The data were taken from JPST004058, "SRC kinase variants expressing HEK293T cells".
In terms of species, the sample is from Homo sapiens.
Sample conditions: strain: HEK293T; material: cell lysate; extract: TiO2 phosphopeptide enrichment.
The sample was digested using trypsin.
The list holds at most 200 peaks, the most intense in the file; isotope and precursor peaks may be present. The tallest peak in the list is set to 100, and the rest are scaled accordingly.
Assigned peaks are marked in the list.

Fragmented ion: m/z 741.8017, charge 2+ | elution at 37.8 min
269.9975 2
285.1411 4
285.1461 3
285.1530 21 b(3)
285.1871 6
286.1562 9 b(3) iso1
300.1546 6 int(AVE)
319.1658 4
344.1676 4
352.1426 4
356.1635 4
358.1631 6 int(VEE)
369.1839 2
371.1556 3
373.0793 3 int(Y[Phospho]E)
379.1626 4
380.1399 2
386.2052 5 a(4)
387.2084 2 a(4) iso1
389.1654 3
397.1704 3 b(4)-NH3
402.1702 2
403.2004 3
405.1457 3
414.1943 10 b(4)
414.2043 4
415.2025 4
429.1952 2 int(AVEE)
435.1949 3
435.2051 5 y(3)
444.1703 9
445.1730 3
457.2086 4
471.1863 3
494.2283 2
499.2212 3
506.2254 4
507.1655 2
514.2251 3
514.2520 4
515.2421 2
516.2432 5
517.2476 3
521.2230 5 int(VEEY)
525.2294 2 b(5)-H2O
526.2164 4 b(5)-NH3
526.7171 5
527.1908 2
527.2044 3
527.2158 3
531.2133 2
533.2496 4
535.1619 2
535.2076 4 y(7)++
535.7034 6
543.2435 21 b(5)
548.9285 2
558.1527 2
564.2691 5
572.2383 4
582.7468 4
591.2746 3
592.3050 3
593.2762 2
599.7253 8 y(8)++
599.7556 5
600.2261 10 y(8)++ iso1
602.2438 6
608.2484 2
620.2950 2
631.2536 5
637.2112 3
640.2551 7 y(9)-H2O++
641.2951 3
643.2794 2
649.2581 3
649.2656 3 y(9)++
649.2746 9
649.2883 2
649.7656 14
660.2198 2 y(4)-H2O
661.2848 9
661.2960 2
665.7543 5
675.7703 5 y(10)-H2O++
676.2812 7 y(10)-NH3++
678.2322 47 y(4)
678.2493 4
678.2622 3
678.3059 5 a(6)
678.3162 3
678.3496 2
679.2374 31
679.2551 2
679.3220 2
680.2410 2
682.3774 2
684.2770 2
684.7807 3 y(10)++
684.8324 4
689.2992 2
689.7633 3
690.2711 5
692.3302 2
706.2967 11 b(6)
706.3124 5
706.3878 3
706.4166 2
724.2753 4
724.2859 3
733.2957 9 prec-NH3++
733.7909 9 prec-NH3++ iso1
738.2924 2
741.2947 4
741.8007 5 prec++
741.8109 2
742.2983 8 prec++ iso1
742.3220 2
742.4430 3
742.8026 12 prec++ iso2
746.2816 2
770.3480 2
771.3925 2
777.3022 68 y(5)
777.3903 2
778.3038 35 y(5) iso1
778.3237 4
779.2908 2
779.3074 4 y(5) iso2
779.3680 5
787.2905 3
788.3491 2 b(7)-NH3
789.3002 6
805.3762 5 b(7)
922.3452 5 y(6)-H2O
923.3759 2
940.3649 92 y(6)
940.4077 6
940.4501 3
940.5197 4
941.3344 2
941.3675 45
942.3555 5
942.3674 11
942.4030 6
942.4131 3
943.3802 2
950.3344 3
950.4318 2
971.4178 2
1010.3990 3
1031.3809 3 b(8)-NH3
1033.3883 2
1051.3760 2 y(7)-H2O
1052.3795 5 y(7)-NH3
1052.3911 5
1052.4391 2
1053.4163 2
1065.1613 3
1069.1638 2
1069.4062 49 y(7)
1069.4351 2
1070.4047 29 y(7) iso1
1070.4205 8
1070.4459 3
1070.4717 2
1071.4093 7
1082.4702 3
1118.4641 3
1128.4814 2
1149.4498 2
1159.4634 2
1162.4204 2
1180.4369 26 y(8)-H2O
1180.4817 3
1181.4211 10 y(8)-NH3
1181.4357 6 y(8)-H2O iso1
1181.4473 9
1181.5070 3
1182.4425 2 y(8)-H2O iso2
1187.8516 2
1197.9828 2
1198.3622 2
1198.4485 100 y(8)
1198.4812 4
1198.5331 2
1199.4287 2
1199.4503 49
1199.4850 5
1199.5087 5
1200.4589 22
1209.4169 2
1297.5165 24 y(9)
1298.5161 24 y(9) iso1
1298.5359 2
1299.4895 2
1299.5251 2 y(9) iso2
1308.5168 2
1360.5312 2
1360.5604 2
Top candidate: NAVEEYVY[Phospho]EMR (confidence 99%)
Chemical formula: C61H92N15O24PS
Calculated mass: 1481.5898 Da
Mass error: -0.6 ppm
Share of listed intensity explained: 54%
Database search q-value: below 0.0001
Taxon: Homo sapiens
Order not shown by the fragments: E9-R11